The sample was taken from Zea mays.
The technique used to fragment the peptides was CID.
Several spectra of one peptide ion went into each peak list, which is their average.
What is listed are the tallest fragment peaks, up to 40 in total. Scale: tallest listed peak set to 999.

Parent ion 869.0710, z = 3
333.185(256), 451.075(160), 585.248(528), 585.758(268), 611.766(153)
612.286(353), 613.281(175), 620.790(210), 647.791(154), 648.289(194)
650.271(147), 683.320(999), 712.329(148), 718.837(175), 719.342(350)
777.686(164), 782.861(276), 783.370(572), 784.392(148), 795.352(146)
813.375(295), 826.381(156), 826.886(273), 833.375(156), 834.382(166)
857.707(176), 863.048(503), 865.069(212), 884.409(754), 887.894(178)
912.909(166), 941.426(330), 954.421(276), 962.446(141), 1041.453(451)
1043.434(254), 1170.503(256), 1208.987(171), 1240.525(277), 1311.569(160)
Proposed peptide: RAEEAQQAGPNAAAAQSNGTGYQ[Deamidated]ASR 55% / RAEEAQQAGPNAAAAQSN[Deamidated]GTGYQASR 35%
The peaks do not settle the modification site.
Interpreted peaks (best match): 333.185 = y3; 585.248 = y11^2; 585.758 = y11^2 iso1; 611.766 = y12-H2O^2; 612.286 = b12^2; 620.790 = y12^2; 647.791 = b13^2; 648.289 = b13^2 iso1; 683.320 = b14^2; 718.837 = b15^2; 782.861 = b16^2; 783.370 = y7; 795.352 = b7-H2O; 813.375 = b7; 826.381 = b17^2; 826.886 = b17^2 iso1; 863.048 = p-H2O^3; 884.409 = b8; 887.894 = y19-H2O^2; 941.426 = b9; 954.421 = y9; 962.446 = b20^2; 1041.453 = y10; 1240.525 = y12; 1311.569 = y13